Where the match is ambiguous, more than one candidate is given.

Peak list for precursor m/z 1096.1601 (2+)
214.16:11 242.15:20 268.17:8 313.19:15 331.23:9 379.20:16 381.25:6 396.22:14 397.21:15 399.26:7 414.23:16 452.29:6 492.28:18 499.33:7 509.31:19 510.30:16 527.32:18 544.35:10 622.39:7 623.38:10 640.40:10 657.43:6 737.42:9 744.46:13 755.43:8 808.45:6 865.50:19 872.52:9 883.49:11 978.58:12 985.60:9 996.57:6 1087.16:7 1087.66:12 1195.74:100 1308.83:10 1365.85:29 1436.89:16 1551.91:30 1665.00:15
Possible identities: {"QLATLIDAGLPLLQSLNVLAK": "99%"}
Formula: C100H175N25O29
Error: +3.1 ppm
Explained intensity: 86%
Protein's organism: Akkermansia muciniphila
Observed mass: 2190.306 Da
Residues whose order the peaks leave open: Q1-L2, P11-L12, N17-V18, L19-K21
Fragment annotation: a2 = 214.16 | b2 = 242.15 | GLP internal = 268.17 | b3 = 313.19 | y3 = 331.23 | GLPL internal = 381.25 | b4-H2O = 396.22 | b4-NH3 = 397.21 | LATL internal = 399.26 | b4 = 414.23 | PLLQ internal = 452.29 | a5 = 499.33 | b5-H2O = 509.31 | b5-NH3 = 510.30 | b5 = 527.32 | y5 = 544.35 | b6-H2O = 622.39 | b6-NH3 = 623.38 | b6 = 640.40 | y6 = 657.43 | b7-H2O = 737.42 | y7 = 744.46 | b7 = 755.43 | b8-H2O = 808.45 | y8 = 872.52 | b9 = 883.49 | y9 = 985.60 | b10 = 996.57 | y11 = 1195.74 | y12 = 1308.83 | y13 = 1365.85 | y14 = 1436.89 | y15 = 1551.91 | y16 = 1665.00

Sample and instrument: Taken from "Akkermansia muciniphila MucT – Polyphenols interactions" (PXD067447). Material from Akkermansia muciniphila ATCC BAA-835 was analysed. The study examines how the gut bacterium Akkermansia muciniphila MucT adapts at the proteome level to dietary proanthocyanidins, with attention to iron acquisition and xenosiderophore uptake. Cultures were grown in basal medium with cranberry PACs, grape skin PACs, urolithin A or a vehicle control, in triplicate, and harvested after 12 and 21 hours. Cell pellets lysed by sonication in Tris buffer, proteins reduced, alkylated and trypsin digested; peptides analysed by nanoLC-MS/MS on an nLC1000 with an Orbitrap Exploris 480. Conditions of this sample: strain: MucT (ATCC BAA-835); material: cells; medium: basal medium; treatment: vehicle control; time: 21 h. Digestion: trypsin. For these measurements the instrument was Orbitrap Exploris 480 and fragmentation was done by HCD.